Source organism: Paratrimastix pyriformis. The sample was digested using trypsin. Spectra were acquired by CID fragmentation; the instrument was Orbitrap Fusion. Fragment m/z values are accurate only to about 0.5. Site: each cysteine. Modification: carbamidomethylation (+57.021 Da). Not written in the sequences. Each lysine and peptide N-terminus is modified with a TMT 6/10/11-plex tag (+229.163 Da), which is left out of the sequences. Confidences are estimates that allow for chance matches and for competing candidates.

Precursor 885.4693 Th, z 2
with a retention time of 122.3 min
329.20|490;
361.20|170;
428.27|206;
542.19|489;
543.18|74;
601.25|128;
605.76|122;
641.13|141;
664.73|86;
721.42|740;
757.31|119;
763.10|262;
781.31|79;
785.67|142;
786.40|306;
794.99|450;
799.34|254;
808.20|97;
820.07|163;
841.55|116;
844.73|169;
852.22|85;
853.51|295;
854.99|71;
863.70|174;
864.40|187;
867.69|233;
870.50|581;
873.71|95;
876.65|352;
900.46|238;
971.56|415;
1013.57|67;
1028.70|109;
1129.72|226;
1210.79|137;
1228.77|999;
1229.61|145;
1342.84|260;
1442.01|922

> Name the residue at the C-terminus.
Residue: tyrosine (Y).

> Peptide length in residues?
The peptide has 14 residues.

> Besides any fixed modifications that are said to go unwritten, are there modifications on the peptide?
Yes, this peptide carries oxidation on M13.

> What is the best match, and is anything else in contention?
VVNTNITGTVNVM(ox)Y, 99%

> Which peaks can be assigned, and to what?
329.20 y2 or b1, 428.27 y3 or b2, 542.19 y4, 543.18 y4 13C, 641.13 y5, 757.31 b5, 781.31 y7-H2O, 799.34 y7, 853.51 b6-NH3, 870.50 b6, 876.65 precursor-H2O²⁺, 900.46 y8, 971.56 b7, 1013.57 y9, 1028.70 b8, 1129.72 b9, 1210.79 b10-H2O, 1228.77 y11 or b10, 1342.84 b11, 1442.01 b12 or y13

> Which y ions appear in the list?
y4, y5, y7, y8 and y9.

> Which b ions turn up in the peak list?
b5, b6, b7, b8, b9 and b11.

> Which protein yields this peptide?
40S ribosomal protein S18 (PAPYR_10026, A0ABQ8U6V7), residues 71 to 84.